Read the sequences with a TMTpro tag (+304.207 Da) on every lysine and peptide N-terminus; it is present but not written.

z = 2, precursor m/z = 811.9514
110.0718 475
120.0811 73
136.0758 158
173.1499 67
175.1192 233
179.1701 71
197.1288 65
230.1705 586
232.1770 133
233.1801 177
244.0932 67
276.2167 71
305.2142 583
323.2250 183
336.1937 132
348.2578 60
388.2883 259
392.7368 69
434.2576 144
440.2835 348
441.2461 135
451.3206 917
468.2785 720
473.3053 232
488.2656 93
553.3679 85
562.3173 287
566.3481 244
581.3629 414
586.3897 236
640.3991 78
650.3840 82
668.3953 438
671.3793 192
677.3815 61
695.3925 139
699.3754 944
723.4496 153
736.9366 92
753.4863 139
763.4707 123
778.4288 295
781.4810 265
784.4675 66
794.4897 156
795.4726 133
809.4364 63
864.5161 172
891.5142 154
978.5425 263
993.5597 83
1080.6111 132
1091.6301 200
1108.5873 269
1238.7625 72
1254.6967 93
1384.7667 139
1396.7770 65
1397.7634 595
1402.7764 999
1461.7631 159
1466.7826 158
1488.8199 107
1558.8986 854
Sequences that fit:
  YLSLM[Oxidation]EDK (very high, 99%)
Mods: oxidation on M5 | Elemental formula: C60[13C]14H121N11[15N]4O22S | Monoisotopic mass: 1621.8882 Da | Precursor error: +0.0 ppm | Bond coverage: 7 of 7 | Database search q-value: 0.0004 | Source protein: Ryanodine receptor 2 (RYR2, Q92736) | Protein positions: 305-312 | Measured neutral mass: 1621.888 Da | Order not fixed by the main ion series: none
Peak identities: 451.3206 = y1; 468.2785 = b1; 305.2142 = intact tag; 668.3953 = b3; 581.3629 = b2; 440.2835 = a1; 778.4288 = y4-64; 1108.5873 = b7-64; 781.4810 = b4; 978.5425 = y6-64; 566.3481 = y2; 1091.6301 = y7-64; 864.5161 = b5-64; 136.0758 = imm(Y); 891.5142 = y5-64; 695.3925 = y3; 753.4863 = a4; 763.4707 = b4-18; 553.3679 = a2; 993.5597 = b6-64; 650.3840 = b3-18; 640.3991 = a3; 677.3815 = y3-18

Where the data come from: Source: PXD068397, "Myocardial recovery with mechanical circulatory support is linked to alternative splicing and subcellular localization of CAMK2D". Taxonomy: Homo sapiens. The digest was prepared with trypsin. Spectrometer: Q Exactive HF-X. Where isotope peaks gave a fragment's charge, it was converted to its singly charged m/z.